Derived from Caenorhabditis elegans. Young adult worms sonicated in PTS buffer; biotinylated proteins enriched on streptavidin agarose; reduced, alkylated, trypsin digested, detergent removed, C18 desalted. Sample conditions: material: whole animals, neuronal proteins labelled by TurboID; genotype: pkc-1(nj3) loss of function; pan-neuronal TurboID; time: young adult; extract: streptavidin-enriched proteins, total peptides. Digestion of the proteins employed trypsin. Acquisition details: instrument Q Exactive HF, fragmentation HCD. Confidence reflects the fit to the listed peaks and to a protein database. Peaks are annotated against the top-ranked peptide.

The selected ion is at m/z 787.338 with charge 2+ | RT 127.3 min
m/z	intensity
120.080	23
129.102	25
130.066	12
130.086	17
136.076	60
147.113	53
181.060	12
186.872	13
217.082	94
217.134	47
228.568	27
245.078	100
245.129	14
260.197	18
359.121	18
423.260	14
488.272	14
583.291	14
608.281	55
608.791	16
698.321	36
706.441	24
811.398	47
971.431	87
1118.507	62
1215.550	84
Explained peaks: 147.113 (y1); 260.197 (y2); 423.260 (y3); 583.291 (y4); 698.321 (y5); 811.398 (y6); 971.431 (y7); 1118.507 (y8); 1215.550 (y9); 608.281 (y9(2+)); 245.078 (b2); 359.121 (b3); 129.102 (y1-H2O); 130.086 (y1-NH3); 217.082 (a2); 217.134 (internal-PF-CO); 245.129 (internal-PF); 120.080 (F immonium); 136.076 (Y immonium)
Best hit: DENPFC(+57.02)LDC(+57.02)YLK (prob. 99%)
Modifications: carbamidomethylation on C6 and carbamidomethylation on C9
Molecular formula: C68H100N16O23S2
Theoretical neutral mass: 1572.6589 Da
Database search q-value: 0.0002
Protein match: TEStin (Human testis-derived transcript) homolog (tes-1, Q17525)
Position in protein: 380-391
Species: Caenorhabditis elegans
Order not shown by the fragments: D1-E2